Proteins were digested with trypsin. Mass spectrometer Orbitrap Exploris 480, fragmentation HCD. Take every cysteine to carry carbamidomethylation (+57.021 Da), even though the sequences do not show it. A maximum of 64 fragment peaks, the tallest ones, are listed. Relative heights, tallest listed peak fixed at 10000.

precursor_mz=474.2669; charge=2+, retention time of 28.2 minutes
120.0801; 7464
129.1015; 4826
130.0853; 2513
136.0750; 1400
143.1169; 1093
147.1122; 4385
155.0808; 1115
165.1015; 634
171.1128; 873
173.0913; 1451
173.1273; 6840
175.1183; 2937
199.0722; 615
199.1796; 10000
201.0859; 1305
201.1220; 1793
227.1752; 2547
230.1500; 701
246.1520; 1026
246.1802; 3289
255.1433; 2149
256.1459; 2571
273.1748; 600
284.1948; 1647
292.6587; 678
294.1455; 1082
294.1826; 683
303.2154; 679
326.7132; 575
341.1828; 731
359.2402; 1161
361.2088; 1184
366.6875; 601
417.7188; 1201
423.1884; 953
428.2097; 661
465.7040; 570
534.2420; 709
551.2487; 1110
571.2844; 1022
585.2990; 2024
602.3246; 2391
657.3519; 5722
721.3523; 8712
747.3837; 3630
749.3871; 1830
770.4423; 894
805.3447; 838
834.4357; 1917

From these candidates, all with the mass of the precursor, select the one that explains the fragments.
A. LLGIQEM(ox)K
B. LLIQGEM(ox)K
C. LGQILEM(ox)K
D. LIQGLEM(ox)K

A. Matching b and y ions: 9 for A, 7 for B, 6 for C and 7 for D.

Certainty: very strong, 99%
Peaks accounted for:
129.1015  y_1-H2O
130.0853  y_1-NH3
147.1122  y_1
199.1796  a_2
227.1752  b_2
230.1500  y_2-CH4SO
284.1948  b_3
294.1455  y_2
417.7188  y_7(2+)
423.1884  y_3
428.2097  int(GIQE)
551.2487  y_4
657.3519  y_6-CH4SO
721.3523  y_6
770.4423  y_7-CH4SO
834.4357  y_7